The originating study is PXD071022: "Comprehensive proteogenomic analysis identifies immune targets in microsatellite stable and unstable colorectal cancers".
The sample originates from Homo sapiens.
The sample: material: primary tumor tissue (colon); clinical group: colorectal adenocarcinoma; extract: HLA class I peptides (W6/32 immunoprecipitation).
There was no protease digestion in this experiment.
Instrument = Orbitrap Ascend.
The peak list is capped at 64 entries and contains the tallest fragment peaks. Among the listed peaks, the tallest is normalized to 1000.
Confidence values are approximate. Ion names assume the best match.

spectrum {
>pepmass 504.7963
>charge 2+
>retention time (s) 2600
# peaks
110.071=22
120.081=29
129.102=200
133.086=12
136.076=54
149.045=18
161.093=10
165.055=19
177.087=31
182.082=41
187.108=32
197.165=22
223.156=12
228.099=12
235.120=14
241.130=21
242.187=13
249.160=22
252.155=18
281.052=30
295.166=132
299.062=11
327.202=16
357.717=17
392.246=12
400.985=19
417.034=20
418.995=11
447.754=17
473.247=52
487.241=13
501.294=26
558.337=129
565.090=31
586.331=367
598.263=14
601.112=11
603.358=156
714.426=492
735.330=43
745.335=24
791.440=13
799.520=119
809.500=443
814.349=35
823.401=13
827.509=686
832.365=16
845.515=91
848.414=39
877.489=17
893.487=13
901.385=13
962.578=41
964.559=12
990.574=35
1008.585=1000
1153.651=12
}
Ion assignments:
136.076  Imm-Y
182.082  y_1
241.130  b_2-NH3
242.187  int. IK
295.166  y_2
357.717  b_7++
473.247  b_5
558.337  a_6
586.331  b_6
714.426  b_7
799.520  a_8
809.500  b_8-H2O
827.509  b_8
1008.585  precursor
Ranking: {"TRSGAIKLY": "99%"}
Mods: none; Molecular formula: C45H77N13O13; Error: +1.7 ppm; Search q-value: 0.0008; Organism: Homo sapiens; Stretches of unproven order: T1-A5